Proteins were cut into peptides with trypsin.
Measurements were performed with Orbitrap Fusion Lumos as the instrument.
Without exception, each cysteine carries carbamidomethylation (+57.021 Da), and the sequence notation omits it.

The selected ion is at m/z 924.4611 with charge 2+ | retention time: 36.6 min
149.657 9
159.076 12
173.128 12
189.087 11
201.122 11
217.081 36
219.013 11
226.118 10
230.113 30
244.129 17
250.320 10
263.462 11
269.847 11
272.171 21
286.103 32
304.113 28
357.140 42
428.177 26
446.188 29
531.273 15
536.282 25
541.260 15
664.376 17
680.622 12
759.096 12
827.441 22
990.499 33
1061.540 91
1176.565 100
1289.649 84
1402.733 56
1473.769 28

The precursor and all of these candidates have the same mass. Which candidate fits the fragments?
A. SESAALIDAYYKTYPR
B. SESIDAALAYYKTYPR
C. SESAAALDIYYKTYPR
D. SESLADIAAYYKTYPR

It is A, SESAALIDAYYKTYPR.

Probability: 0.99
Interpreted peaks:
- 159.08: SA internal
- 189.09: a2
- 217.08: b2
- 230.11: SAA internal
- 272.17: y2
- 286.10: b3-H2O
- 304.11: b3
- 357.14: b4-H2O
- 428.18: b5-H2O
- 446.19: b5
- 531.27: y8^2
- 536.28: y4
- 541.26: b6-H2O
- 664.38: y5
- 827.44: y6
- 990.50: y7
- 1061.54: y8
- 1176.57: y9
- 1289.65: y10
- 1402.73: y11
- 1473.77: y12